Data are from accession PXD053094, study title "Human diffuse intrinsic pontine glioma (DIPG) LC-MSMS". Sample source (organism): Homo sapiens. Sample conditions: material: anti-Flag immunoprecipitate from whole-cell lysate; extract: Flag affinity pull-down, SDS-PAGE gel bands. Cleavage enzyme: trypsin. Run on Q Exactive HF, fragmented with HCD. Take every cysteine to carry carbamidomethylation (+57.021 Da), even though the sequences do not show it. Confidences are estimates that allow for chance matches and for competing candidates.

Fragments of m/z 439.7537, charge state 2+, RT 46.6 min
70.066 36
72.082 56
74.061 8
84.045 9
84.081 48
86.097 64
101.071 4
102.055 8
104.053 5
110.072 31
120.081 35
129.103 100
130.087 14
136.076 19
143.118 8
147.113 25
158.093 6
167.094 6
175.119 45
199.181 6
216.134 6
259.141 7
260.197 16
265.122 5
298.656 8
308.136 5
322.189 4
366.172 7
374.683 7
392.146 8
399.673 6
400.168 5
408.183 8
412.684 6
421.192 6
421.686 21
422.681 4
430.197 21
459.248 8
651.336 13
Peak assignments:
mz,ion
147.113,y1
260.197,y2
651.336,y5
129.103,y1-H2O
130.087,y1-NH3
392.146,int(FED)
72.082,Imm-V
84.045,Imm-E-H2O
84.081,Imm-K-NH3
86.097,Imm-L/I
102.055,Imm-E
120.081,Imm-F
Candidates:
1. VKFEDIK (confidence 95%)
Modifications: none
Protein: rRNA methyltransferase 3, mitochondrial (MRM3, Q9HC36)
Position in protein: 168-174
Organism: Homo sapiens
Measured neutral mass: 877.493 Da